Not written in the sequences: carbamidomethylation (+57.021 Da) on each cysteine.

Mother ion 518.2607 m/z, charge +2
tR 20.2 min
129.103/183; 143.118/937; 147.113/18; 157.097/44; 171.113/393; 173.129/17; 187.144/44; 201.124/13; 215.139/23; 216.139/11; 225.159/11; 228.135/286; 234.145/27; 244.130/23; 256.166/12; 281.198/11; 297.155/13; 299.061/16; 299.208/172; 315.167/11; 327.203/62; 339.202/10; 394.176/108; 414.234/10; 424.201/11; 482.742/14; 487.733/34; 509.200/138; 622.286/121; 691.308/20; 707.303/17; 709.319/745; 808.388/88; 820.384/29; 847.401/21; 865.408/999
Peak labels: {"129.103": "y1-H2O+", "143.118": "a2+", "147.113": "y1+", "157.097": "VG internal", "171.113": "b2+", "228.135": "b3+", "244.130": "GVS internal", "256.166": "VGV internal", "299.208": "a4+", "327.203": "b4+", "414.234": "b5+", "424.201": "y8-H2O++", "482.742": "y9++", "622.286": "y5+", "691.308": "y6-H2O+", "709.319": "y6+", "808.388": "y7+", "847.401": "y8-H2O+", "865.408": "y8+"}
Best hit: AVGVSTCDVK - moderate

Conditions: Sample organism: Homo sapiens. Recorded for this sample: material: nucleus pulposus cells; treatment: antibody immunoprecipitation; extract: co-immunoprecipitate, SDS-PAGE in-gel digest. The protein sample was treated with trypsin for digestion. The mass spectrometer used was Q Exactive, with HCD as the fragmentation method.